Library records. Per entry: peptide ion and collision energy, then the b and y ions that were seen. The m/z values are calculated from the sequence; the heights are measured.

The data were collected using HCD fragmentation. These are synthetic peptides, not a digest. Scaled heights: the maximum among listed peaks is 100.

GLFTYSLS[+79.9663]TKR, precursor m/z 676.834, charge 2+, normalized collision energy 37
171.113, int 58 b2
175.119, int 100 y1
303.214, int 13 y2
318.181, int 53 b3
404.262, int 34 y3
419.229, int 28 b4
771.376, int 22 y6
934.439, int 10 y7
1035.487, int 14 y8

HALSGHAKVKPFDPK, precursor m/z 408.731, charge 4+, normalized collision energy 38
147.113, int 46 y1
209.103, int 53 b2
244.166, int 100 y2
302.154, int 26 b6 2+
322.187, int 7 b3
337.672, int 4 b7 2+
343.875, int 2 y9 3+
359.193, int 3 y3
376.221, int 2 b11 3+
401.720, int 10 b8 2+
409.219, int 9 b4
451.254, int 6 b9 2+
466.241, int 34 b5
506.261, int 1 y4
515.301, int 3 b10 2+
603.314, int 11 y5
674.337, int 6 b7
802.432, int 2 b8
901.500, int 1 b9

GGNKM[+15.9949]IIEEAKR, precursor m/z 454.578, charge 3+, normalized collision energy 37
115.050, int 10 b2
175.119, int 32 y1
187.629, int 6 y3 2+
252.615, int 4 b5 2+
303.214, int 7 y2
316.672, int 2 y5 2+
357.188, int 11 b4
373.214, int 5 y6 2+
374.251, int 24 y3
429.756, int 2 y7 2+
503.294, int 42 y4
504.223, int 11 b5
617.308, int 13 b6
632.336, int 100 y5
745.420, int 32 y6
858.504, int 10 y7
1005.540, int 2 y8

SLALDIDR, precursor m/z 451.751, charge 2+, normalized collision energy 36
175.119, int 68 y1
201.123, int 75 b2
272.160, int 13 b3
290.146, int 8 y2
385.245, int 4 b4
403.230, int 59 y3
518.257, int 42 y4
631.341, int 37 y5
702.378, int 100 y6

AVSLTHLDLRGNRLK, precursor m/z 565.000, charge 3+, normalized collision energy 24
171.113, int 17 b2
258.145, int 6 b3
428.777, int 100 y7 2+
472.277, int 1 b5
486.291, int 3 y8 2+
542.833, int 4 y9 2+
609.336, int 1 b6
611.362, int 15 y10 2+
661.886, int 29 y11 2+
718.428, int 11 y12 2+
761.944, int 100 y13 2+
811.478, int 1 y14 2+
837.446, int 32 b8

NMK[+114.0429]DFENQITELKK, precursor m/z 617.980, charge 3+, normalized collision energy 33
147.113, int 23 y1
246.091, int 13 b2
275.208, int 21 y2
388.292, int 23 y3
440.187, int 5 b6 2+
487.287, int 10 y8 2+
488.229, int 15 b3
517.334, int 11 y4
618.382, int 100 y5
625.343, int 6 y10 2+
682.856, int 12 y11 2+
731.466, int 51 y6
750.324, int 6 b5
803.925, int 27 y12 2+
859.525, int 12 y7
879.367, int 14 b6
973.568, int 22 y8
1102.610, int 7 y9
1121.468, int 8 b8
1249.679, int 7 y10

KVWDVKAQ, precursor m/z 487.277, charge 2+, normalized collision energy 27
147.076, int 30 y1
218.114, int 22 y2
228.171, int 40 b2
346.208, int 23 y3
373.695, int 3 y6 2+
414.250, int 15 b3
423.229, int 3 y7 2+
445.277, int 35 y4
529.277, int 27 b4
560.304, int 23 y5
628.345, int 13 b5
746.383, int 100 y6
756.440, int 10 b6
827.477, int 13 b7
845.452, int 32 y7

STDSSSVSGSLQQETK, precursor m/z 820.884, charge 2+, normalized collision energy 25
147.113, int 2 y1
189.087, int 4 b2
248.160, int 8 y2
304.114, int 8 b3
377.203, int 7 y3
391.146, int 10 b4
478.178, int 4 b5
505.262, int 10 y4
565.210, int 5 b6
633.320, int 11 y5
664.278, int 6 b7
726.844, int 2 y14 2+
746.404, int 7 y6
751.310, int 4 b8
833.436, int 6 y7
890.458, int 37 y8
977.490, int 100 y9
1076.558, int 24 y10
1136.507, int 1 b12
1163.590, int 28 y11
1250.622, int 15 y12
1337.654, int 8 y13
1452.681, int 5 y14

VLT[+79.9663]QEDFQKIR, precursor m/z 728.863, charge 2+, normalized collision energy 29
175.119, int 19 y1
213.160, int 2 b2
288.203, int 13 y2
394.174, int 3 b3
416.298, int 12 y3
468.251, int 2 y7 2+
532.280, int 37 y8 2+
544.357, int 10 y4
585.266, int 1 b9 2+
691.425, int 31 y5
806.452, int 37 y6
935.495, int 63 y7
1063.553, int 100 y8